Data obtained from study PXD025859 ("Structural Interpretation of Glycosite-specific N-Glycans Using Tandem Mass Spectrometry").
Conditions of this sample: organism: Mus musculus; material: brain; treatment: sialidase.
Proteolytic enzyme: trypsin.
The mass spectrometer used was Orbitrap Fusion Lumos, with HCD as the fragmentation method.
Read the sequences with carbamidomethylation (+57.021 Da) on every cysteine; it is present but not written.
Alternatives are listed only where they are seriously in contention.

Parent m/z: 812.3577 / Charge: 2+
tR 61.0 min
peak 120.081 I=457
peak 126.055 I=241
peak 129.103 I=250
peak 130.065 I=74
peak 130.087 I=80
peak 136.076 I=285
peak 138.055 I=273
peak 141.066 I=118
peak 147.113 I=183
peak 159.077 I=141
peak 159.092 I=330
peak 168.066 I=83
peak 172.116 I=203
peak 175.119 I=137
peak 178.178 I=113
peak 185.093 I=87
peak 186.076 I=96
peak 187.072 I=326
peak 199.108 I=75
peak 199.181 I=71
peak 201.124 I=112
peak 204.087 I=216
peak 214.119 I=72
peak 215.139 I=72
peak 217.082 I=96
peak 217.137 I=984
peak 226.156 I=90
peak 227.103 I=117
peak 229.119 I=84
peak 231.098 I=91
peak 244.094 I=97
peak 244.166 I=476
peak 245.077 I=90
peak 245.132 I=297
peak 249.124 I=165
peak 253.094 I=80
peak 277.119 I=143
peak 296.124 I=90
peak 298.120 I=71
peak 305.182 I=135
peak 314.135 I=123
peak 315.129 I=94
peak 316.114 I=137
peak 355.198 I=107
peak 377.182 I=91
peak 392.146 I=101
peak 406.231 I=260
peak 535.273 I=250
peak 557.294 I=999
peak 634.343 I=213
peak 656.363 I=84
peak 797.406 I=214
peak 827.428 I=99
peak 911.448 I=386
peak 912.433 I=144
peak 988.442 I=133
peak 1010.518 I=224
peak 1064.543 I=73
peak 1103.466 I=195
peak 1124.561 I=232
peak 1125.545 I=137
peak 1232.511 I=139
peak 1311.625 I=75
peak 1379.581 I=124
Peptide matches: {"MIFEDCGDVPSEPK": "firm"}
Modified residues: only the fixed ones
Error: +3.2 ppm
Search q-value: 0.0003
Protein match: Sodium/potassium-transporting ATPase subunit beta-1 (ATP1B1, P05026)
Residues: 121-134
Organism: Homo sapiens
Observed mass: 1622.701 Da
Termini: one end was not made by the enzyme
Stretches of unproven order: M1-I2, C6-D8, P10-E12
Labelled peaks: 147.113 -> y1 +K | 244.166 -> y2 +P | 557.294 -> y5 +PSE | 656.363 -> y6 +V | 988.442 -> y9 +CGD | 1103.466 -> y10 +D | 1232.511 -> y11 +E | 1379.581 -> y12 +F | 245.132 -> b2 +MI | 129.103 -> y1-18 | 130.087 -> y1-17 | 226.156 -> y2-18 | 355.198 -> y3-18 | 217.137 -> a2 | 296.124 -> internal PSE-18 | 314.135 -> internal PSE | 392.146 -> internal FED | 120.081 -> immonium F